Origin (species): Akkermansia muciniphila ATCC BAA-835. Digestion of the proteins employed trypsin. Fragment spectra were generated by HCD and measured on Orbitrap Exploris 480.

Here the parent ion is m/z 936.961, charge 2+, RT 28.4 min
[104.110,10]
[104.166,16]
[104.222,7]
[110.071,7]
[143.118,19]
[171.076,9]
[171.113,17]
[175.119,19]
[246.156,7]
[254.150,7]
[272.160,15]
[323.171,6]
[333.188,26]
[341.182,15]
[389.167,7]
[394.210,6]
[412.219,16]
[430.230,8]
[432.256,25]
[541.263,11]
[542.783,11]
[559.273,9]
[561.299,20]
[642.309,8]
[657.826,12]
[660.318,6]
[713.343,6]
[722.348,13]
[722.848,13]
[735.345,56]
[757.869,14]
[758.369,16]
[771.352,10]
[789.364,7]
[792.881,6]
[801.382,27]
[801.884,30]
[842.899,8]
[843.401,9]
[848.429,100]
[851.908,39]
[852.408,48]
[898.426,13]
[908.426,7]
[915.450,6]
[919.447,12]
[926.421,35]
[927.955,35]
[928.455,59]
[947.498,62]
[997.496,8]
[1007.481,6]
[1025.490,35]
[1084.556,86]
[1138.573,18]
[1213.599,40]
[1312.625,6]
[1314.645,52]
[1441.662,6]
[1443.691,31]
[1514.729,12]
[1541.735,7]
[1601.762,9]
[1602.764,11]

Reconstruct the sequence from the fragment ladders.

Precursor m/z 936.961, charge 2+, neutral mass 1871.907 Da.

From a start of water plus a proton (19.018), the y ions read from the C-terminal end:
y1 175.119: +156.101 = R
y2 246.156: +71.037 = A
y3 333.188: +87.032 = S
y4 432.256: +99.068 = V
y5 561.299: +129.043 = E
y ion 735.345: +174.046 = a gap that may be A + C, or S + S (this step gives no order)
y ion 848.429: +113.084 = L/I
y ion 947.498: +99.069 = V
y ion 1084.556: +137.058 = H
y ion 1213.599: +129.043 = E
y ion 1314.645: +101.046 = T
y ion 1443.691: +129.046 = E
y ion 1514.729: +71.038 = A
y ion 1601.762: +87.033 = S
Spacing between the final y ion and MH+: 271.15 = a stretch of undetermined residues

Start at 1.007 (a proton) and follow the b series from the N-terminus:
b2 171.113: +170.106 = a gap that may be A + V, or G + L/I (this step gives no order)
b3 272.160: +101.047 = T
b5 430.230: +158.070 = a gap that may be A + S, or G + T (this step gives no order)
b6 559.273: +129.043 = E
b7 660.318: +101.045 = T
b8 789.364: +129.046 = E
b9 926.421: +137.057 = H
b10 1025.490: +99.069 = V
b11 1138.573: +113.083 = L/I
b ion 1312.625: +174.052 = a gap that may be A + C, or S + S (this step gives no order)
b ion 1441.662: +129.037 = E

Sequence with mass gaps: <170.106>TSAETEHVL<174.052>EVSAR. Any L could be I.

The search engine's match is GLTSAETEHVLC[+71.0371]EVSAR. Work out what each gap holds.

170.106 Da is GL, whose residues add up to 170.106.
174.052 Da is C[+71.0371], whose residues add up to 174.046.
Its calculated mass is 1871.905 Da, and the precursor gives 1871.907.

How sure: 0.90
Ion assignments: H immonium 110.071; a2 143.118; b2 171.113; y1 175.119; y2 246.156; b3-H2O 254.150; b3 272.160; y3 333.188; b4-H2O 341.182; int(TSAE) 389.167; b5-H2O 412.219; b5 430.230; y4 432.256; b6-H2O 541.263; y9++ 542.783; b6 559.273; y5 561.299; b7-H2O 642.309; y11++ 657.826; b7 660.318; y12-H2O++ 713.343; y12++ 722.348; y12++ isotope 722.848; y6 735.345; y13++ 757.869; y13++ isotope 758.369; b8-H2O 771.352; b8 789.364; y14++ 801.382; y14++ isotope 801.884; y15-H2O++ 842.899; y15-NH3++ 843.401; y7 848.429; y15++ 851.908; y15++ isotope 852.408; a9 898.426; b9 926.421; prec-H2O++ 927.955; prec-NH3++ 928.455; y8 947.498; a10 997.496; b10-H2O 1007.481; b10 1025.490; y9 1084.556; b11 1138.573; y10 1213.599; b12 1312.625; y11 1314.645; b13 1441.662; y12 1443.691; y13 1514.729; y14 1601.762; y14 isotope 1602.764